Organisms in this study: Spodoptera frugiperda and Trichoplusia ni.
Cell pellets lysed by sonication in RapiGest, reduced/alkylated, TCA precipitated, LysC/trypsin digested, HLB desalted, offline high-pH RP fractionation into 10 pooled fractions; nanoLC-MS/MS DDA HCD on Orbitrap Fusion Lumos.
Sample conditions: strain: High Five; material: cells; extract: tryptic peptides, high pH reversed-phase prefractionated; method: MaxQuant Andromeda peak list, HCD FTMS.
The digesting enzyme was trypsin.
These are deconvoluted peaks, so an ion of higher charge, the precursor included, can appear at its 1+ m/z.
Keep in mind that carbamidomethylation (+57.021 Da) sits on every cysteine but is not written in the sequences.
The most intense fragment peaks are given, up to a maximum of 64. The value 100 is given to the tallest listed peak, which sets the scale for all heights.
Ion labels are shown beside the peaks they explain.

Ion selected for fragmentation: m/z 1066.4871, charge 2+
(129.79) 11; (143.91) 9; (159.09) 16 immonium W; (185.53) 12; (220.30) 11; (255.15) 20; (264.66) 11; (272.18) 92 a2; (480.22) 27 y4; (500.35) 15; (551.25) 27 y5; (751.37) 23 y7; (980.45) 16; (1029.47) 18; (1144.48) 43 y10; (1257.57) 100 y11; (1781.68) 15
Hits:
#1 WITNSCILDYDTVAMSDK - 0.90
Modifications: only the fixed ones | Elemental formula: C92H142N22O32S2 | Calculated mass: 2130.9602 Da | Share of listed intensity explained: 70% | Precursor neutral mass: 2130.960 Da | Order not shown by the fragments: W1-I7, D9-D11, T12-V13, M15-K18